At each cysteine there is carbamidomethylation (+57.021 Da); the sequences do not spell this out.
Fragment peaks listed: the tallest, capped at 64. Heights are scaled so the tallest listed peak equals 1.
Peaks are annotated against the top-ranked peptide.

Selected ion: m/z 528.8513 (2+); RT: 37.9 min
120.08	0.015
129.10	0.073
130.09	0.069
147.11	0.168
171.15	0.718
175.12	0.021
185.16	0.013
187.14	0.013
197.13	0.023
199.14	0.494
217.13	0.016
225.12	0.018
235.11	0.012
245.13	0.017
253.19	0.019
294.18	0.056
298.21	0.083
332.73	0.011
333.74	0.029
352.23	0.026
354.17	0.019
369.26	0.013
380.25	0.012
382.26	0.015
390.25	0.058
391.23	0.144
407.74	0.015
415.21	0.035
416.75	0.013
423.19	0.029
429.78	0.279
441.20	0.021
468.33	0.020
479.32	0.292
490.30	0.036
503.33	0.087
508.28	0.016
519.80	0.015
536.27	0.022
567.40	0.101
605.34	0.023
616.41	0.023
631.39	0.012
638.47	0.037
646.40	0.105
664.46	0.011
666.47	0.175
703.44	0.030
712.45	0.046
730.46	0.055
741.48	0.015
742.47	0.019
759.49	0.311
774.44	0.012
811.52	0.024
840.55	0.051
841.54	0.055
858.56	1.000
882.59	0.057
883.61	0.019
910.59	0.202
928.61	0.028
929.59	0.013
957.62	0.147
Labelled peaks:
* 858.56 = y7
* 171.15 = a2
* 199.14 = b2
* 759.49 = y6
* 479.32 = y8++
* 429.78 = y7++
* 910.59 = b8
* 666.47 = b6
* 147.11 = y1
* 957.62 = y8
* 391.23 = y3
* 646.40 = y5
* 567.40 = b5
* 298.21 = b3
* 129.10 = y1-H2O
* 130.09 = y1-NH3
* 882.59 = a8
* 294.18 = y2
* 841.54 = y7-NH3
* 638.47 = a6
* 490.30 = y4
* 333.74 = b6++
* 197.13 = internal VP
* 468.33 = internal VVLR
* 245.13 = internal PF
* 217.13 = internal PF-CO
* 120.08 = imm. F
* 382.26 = b7++
* 369.26 = internal VLR
* 380.25 = y6++
Hits:
1. VVVLRVPFK [99%]
Neutral mass: 1055.688 Da | Order taken from the database: none

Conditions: The sample: run type: standard; material: synthetic tryptic peptide pool. For these measurements the instrument was Orbitrap Fusion ETD and fragmentation was done by HCD. No biological sample was used; the peptides were synthesised.